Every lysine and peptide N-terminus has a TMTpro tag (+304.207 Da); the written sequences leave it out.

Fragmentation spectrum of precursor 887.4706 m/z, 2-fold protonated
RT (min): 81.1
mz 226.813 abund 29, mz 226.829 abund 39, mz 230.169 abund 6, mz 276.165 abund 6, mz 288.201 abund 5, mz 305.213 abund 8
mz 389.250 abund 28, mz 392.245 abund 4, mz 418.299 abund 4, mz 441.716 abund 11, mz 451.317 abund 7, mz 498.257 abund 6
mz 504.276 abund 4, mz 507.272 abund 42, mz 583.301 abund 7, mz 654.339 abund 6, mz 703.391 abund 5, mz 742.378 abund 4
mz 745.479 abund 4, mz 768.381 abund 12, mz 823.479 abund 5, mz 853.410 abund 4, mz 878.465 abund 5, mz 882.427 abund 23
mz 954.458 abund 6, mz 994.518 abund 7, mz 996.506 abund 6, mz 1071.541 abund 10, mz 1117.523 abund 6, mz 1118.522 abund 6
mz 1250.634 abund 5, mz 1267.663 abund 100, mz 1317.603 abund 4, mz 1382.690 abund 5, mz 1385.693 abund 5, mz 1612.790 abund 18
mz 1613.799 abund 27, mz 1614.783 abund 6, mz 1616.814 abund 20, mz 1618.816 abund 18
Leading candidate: SDPVSFGYLDLTR (0.99)
Chemical formula: C74[13C]7H125N17[15N]2O25 | Calculated monoisotopic mass: 1772.9270 Da | Precursor error: -0.2 ppm | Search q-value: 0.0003 | Protein match: Cis/trans isomerase (cti, Q6MMH8)
Fragment matches: 276.165 is y(2) +TR, 389.250 is y(3) +L, 504.276 is y(4) +D, 1071.541 is y(9), 1267.663 is y(11) +PV, 1382.690 is y(12) +D, 392.245 is b(1) +S, 507.272 is b(2) +D, 703.391 is b(4) +PV, 994.518 is b(7) +SFG, 1385.693 is b(10) +YLD, 1250.634 is y(11)-NH3, 878.465 is p-H2O^2, 305.213 is intact tag
Likely interfering peptide: YDANNIYLAAQYTQTYNATR, charge 3, m/z 886.77; its peaks: 583.301 is b(2), 654.339 is b(3), 768.381 is b(4), 853.410 is y(7), 882.427 is b(5), 954.458 is y(8), 1117.523 is y(9)

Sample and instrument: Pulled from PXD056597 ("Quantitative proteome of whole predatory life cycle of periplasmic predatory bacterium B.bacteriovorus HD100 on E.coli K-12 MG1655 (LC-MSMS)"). The sample analysed here came from Bdellovibrio bacteriovorus HD100. Conditions of this sample: strain: HD100 and K-12 MG1655; material: cell pellet; genotype: wild type; medium: Ca/HEPES buffer. The sample was digested using trypsin. Run on Orbitrap Fusion Lumos.